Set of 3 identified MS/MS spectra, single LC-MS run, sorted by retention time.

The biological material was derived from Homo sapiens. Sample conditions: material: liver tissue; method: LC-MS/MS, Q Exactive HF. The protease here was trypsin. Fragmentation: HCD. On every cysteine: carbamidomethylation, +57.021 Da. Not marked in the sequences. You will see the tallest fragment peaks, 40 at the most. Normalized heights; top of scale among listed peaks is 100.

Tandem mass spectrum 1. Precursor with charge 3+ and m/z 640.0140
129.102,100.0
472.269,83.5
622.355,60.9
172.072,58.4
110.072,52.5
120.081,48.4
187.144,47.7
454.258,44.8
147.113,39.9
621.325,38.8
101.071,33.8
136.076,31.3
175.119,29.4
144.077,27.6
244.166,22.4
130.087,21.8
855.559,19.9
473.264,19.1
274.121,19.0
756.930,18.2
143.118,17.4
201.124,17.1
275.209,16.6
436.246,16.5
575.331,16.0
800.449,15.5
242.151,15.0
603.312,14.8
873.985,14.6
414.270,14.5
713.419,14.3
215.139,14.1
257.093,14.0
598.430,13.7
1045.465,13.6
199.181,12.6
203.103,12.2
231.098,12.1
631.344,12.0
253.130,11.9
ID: (+43.01)-QFSSADEAALKEPIIKK [99%]
Error: -0.3 ppm; Protein match: Methylcrotonoyl-CoA carboxylase beta chain, mitochondrial (MCCC2, Q9HCC0); Neutral mass: 1917.020 Da
Fragment assignments:
- y1, 147.113
- y2, 275.209
- y5, 598.430
- y7, 855.559
- y13^2, 713.419
- y14^2, 756.930
- y15^2, 800.449
- y16^2, 873.985
- b1, 172.072
- y1-H2O, 129.102
- y1-NH3, 130.087
- b10-H2O, 1045.465
- a1, 144.077
- imm. Q, 101.071
- imm. F, 120.081

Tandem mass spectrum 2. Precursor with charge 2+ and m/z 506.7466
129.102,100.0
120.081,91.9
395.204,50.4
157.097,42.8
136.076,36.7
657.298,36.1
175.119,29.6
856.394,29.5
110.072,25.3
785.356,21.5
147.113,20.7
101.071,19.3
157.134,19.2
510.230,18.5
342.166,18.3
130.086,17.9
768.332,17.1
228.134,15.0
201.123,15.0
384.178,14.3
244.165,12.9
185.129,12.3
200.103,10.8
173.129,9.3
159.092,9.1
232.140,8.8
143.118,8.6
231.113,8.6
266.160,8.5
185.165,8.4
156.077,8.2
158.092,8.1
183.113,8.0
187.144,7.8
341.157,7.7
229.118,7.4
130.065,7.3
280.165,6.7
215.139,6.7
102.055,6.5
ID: (+43.01)-LAQFDYGR [99%]
Error: +1.2 ppm; Neutral mass: 1011.479 Da
Fragment assignments:
- y1, 175.119
- y2, 232.140
- y3, 395.204
- y4, 510.230
- y5, 657.298
- y6, 785.356
- y7, 856.394
- b1, 157.097
- b2, 228.134
- y1-NH3, 158.092
- y6-NH3, 768.332
- y6-H2O^2, 384.178
- a1, 129.102
- int AQ, 200.103
- imm. Q, 101.071
- imm. F, 120.081
- imm. Y, 136.076

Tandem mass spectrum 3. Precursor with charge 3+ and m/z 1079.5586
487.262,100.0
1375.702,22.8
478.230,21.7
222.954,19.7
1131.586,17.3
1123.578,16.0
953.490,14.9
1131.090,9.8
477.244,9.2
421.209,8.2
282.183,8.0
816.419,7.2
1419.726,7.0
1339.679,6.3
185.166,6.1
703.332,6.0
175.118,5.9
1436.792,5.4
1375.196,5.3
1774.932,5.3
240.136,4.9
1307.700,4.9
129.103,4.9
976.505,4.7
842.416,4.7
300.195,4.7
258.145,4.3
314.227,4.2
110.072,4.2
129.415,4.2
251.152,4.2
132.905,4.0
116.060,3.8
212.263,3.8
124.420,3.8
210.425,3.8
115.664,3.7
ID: VLSVCSSNKPAIVEAGGMQALGLHLTDPSQR as its M+1 isotope [85%]
Protein match: Catenin beta-1 (CTNNB1, P35222); Neutral mass: 3235.654 Da (M+1 peak)
Fragment assignments:
- y1, 175.118
- y4, 487.262
- y6, 703.332
- y7, 816.419
- y8, 953.490
- y8^2, 477.244
- y10, 1123.578
- y12, 1307.700
- y22^2, 1131.090
- b3, 300.195
- b27^2, 1375.196
- b3-H2O, 282.183
- a2, 185.166
- imm. H, 110.072
- y22^2+i, 1131.586
- b27^2+i, 1375.702